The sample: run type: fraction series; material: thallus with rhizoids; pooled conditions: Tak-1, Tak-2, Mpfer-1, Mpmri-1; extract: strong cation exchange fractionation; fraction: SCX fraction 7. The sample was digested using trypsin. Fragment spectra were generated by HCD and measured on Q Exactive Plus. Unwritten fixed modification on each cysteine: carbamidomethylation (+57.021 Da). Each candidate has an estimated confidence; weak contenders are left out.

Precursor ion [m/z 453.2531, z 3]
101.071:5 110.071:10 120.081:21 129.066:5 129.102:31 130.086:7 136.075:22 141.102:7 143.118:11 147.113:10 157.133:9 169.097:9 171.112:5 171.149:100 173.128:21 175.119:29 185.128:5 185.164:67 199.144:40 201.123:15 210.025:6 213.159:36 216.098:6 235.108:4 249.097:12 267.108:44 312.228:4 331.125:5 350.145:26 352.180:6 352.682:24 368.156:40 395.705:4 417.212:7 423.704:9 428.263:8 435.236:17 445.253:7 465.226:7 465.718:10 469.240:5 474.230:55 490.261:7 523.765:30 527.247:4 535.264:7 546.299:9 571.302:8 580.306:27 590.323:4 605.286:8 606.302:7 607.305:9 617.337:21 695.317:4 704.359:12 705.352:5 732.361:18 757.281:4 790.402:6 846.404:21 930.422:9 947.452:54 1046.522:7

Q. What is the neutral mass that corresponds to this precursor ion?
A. The expression (m/z − 1.00728) × 3 evaluates to 1356.737 Da.

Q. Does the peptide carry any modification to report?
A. No, there is none to report.

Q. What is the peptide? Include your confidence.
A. VVLVTNDAENKR
Posterior probability: 99%

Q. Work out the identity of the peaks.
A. 171.149 a2, 173.128 VT-CO internal, 175.119 y1, 185.164 VL-CO internal, 199.144 b2, 201.123 VT internal, 213.159 VL internal, 216.098 TN internal, 312.228 b3, 331.125 TND internal, 423.704 y7^2+, 465.226 y8-H2O^2+, 465.718 y8-NH3^2+, 474.230 y8^2+, 523.765 y9^2+, 546.299 y4, 571.302 y10-H2O^2+, 580.306 y10^2+, 617.337 y5, 732.361 y6, 846.404 y7, 930.422 y8-NH3, 947.452 y8, 1046.522 y9